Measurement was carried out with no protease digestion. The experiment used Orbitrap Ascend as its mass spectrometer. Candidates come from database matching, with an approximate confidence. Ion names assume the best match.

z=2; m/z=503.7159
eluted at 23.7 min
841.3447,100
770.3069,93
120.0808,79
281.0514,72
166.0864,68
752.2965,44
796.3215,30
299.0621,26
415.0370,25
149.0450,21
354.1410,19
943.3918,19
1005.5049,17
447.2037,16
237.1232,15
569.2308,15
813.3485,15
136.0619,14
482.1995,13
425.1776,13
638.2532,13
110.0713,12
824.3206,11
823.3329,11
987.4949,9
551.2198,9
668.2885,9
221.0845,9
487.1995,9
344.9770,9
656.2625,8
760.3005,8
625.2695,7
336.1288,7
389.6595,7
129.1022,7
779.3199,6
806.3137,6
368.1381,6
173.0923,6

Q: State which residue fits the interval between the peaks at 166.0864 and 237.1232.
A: Taking the difference yields 71.0368, in agreement with alanine (A), residue mass 71.0371.

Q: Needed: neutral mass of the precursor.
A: Result 1005.417 Da; calc: (m/z − 1.00728) × 2.

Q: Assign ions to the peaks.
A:
mz,ion
166.0864,y1
237.1232,y2
354.1410,b3
425.1776,b4
482.1995,b5
569.2308,b6
656.2625,b7
770.3069,b8
841.3447,b9
336.1288,b3-H2O
551.2198,b6-H2O
638.2532,b7-H2O
752.2965,b8-H2O
823.3329,b9-H2O
824.3206,b9-NH3
813.3485,a9
110.0713,imm(H)
120.0808,imm(F)

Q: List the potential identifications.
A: SEHAGSSNAF (prob. 99%)